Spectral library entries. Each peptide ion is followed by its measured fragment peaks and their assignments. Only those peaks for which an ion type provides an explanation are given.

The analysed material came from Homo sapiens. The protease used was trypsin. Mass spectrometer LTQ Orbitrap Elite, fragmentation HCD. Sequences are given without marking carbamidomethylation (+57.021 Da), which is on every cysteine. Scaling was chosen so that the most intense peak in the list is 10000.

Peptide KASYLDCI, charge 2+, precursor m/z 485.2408
(132.102 : 6558) [y1]
(133.043 : 10000) [imm(C(cam))]
(136.076 : 2009) [imm(Y)]
(172.145 : 614) [a2]
(183.112 : 612) [b2-NH3]
(200.139 : 1086) [b2]
(223.107 : 1251) [internal-SY-CO]
(251.103 : 1357) [internal-SY]
(269.163 : 561) [b3-H2O]
(274.121 : 1322) [y2-H2O]
(276.065 : 3281) [internal-DC]
(287.171 : 1385) [b3]
(292.132 : 3806) [y2]
(304.129 : 1423) [internal-ASY-H2O]
(322.140 : 753) [internal-ASY]
(364.185 : 698) [internal-SYL]
(389.149 : 911) [y3-H2O]
(432.224 : 741) [b4-H2O]
(450.234 : 4817) [b4]
(479.210 : 917) [internal-SYLD]
(535.323 : 1508) [a5]
(545.304 : 963) [b5-H2O]
(563.318 : 4795) [b5]
(660.329 : 1068) [b6-H2O]
(661.323 : 619) [b6-NH3]
(678.346 : 8140) [b6]
(820.361 : 716) [b7-H2O]
(838.375 : 1582) [b7]
Certainty: 0.99

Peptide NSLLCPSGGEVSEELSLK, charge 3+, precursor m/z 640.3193
(129.103 : 1108) [y1-H2O]
(130.086 : 1030) [y1-NH3]
(133.042 : 1147) [imm(C(cam))]
(147.112 : 2098) [y1]
(157.096 : 871) [internal-PS-CO]
(159.077 : 848) [internal-GE-CO]
(174.087 : 1431) [a2]
(185.092 : 969) [internal-PS]
(187.070 : 967) [internal-GE]
(187.107 : 874) [internal-VS]
(201.123 : 1399) [internal-SL]
(202.082 : 2915) [b2]
(215.138 : 1190) [internal-EL-CO]
(243.133 : 964) [internal-EL]
(244.092 : 806) [internal-GGE]
(260.196 : 1769) [y2]
(297.155 : 1290) [b3-H2O]
(315.167 : 5786) [b3]
(346.122 : 1477) [internal-SEE]
(347.230 : 2588) [y3]
(428.174 : 2390) [internal-PSGGE]
(428.248 : 2708) [b4]
(460.310 : 1572) [y4]
(589.354 : 2097) [y5]
(666.335 : 1184) [y13^2+]
(718.403 : 3645) [y6]
(805.431 : 10000) [y7]
(904.486 : 5400) [y8]
(1015.444 : 966) [b10]
(1147.584 : 1301) [y11]
(1234.616 : 1119) [y12]
(1331.662 : 1157) [y13]
Certainty: 0.99